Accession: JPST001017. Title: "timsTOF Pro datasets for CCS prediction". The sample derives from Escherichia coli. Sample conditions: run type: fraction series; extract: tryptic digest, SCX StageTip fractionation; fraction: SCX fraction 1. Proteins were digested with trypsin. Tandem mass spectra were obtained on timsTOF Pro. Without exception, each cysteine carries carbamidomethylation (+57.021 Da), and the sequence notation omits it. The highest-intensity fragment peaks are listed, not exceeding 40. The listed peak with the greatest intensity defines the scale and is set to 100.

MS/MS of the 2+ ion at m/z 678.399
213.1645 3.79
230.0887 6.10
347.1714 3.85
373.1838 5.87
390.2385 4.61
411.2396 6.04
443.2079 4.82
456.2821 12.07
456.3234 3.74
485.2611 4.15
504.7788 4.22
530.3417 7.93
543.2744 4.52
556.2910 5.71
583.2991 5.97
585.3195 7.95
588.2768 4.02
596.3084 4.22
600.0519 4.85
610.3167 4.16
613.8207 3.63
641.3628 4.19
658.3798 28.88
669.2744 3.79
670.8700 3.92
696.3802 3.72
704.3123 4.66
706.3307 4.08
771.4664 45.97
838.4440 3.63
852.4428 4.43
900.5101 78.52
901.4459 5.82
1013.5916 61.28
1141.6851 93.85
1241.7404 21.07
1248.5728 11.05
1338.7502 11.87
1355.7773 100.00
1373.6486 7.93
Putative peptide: DVKIEIEAIAVR, 0.45 / DVKLEIEAIAVR, 0.45
Mass alone cannot separate the I and L versions.
Observed mass: 1354.783 Da
Interpreted peaks (best match): 658.38 (y6) | 771.47 (y7) | 900.51 (y8) | 1013.59 (y9) | 1141.69 (y10) | 456.28 (b4) | 585.32 (b5) | 641.36 (y6-NH3) | 1355.78 (p) | 443.21 (int EIEA)